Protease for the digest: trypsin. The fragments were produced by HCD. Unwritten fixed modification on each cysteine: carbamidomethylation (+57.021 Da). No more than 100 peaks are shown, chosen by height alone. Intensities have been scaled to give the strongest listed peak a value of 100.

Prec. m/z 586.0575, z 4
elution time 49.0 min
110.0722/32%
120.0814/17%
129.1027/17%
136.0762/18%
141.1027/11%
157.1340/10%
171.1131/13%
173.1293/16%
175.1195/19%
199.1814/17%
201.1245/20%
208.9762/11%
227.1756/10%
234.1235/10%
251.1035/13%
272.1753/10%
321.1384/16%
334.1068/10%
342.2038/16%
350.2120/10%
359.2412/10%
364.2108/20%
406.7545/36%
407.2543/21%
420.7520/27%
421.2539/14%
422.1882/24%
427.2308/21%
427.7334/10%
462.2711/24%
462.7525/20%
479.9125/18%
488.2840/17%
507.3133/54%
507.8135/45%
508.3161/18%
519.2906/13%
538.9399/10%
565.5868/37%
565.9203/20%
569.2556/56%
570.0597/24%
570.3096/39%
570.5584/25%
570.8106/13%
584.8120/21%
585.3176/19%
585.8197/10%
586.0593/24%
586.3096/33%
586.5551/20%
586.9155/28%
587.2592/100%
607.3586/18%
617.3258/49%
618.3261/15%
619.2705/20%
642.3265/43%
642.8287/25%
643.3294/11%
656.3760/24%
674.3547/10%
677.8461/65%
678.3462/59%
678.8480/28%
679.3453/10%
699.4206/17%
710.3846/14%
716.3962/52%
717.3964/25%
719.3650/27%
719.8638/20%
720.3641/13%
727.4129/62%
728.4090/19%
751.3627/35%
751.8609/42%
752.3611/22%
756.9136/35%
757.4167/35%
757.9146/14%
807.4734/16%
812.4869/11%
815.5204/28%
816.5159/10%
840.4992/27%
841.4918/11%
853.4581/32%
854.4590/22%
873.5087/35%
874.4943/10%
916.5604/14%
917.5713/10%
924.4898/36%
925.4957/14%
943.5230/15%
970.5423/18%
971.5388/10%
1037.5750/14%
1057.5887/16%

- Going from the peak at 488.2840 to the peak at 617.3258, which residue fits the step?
  The spacing comes out at 129.0418. That corresponds to glutamate (E), residue mass 129.0426.

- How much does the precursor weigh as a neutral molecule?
  2340.201 Da; that is (m/z − 1.00728) times 4.

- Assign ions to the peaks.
  * 175.1195 = y1
* 359.2412 = y3
* 488.2840 = y4
* 617.3258 = y5
* 716.3962 = y6
* 853.4581 = y7
* 427.2308 = y7^2
* 924.4898 = y8
* 462.7525 = y8^2
* 1037.5750 = y9
* 519.2906 = y9^2
* 642.3265 = y11^2
* 677.8461 = y12^2
* 751.3627 = y13^2
* 538.9399 = y14^3
* 656.3760 = b5
* 727.4129 = b6
* 364.2108 = b6^2
* 840.4992 = b7
* 420.7520 = b7^2
* 719.3650 = y13-CH4SO^2
* 710.3846 = b6-NH3
* 699.4206 = a6
* 570.0597 = precursor-CH4SO^4
* 586.0593 = precursor^4
* 334.1068 = int M(ox)AD
* 110.0722 = imm. H
* 421.2539 = b7^2 13C
* 427.7334 = y7^2 13C
* 570.3096 = precursor-CH4SO^4 13C
* 570.5584 = precursor-CH4SO^4 13C2
* 570.8106 = precursor-CH4SO^4 13C3
* 586.3096 = precursor^4 13C
* 586.5551 = precursor^4 13C2
* 618.3261 = y5 13C
* 642.8287 = y11^2 13C
* 643.3294 = y11^2 13C2
* 678.3462 = y12^2 13C
* 678.8480 = y12^2 13C2
* 679.3453 = y12^2 13C3
* 717.3964 = y6 13C
* 719.8638 = y13-CH4SO^2 13C
* 720.3641 = y13-CH4SO^2 13C2
* 751.8609 = y13^2 13C
* 752.3611 = y13^2 13C2
* 854.4590 = y7 13C
* 925.4957 = y8 13C

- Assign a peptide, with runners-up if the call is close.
  KRLEEALM(ox)ADMLAHVEELAR
Reliability: high, 99%
Other contenders: n/a

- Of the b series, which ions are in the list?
  b5, b6 and b7.

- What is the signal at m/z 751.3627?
  What appears at m/z 751.3627 is y13^2, namely the last 13 residues (MADMLAHVEELAR), charge 2+.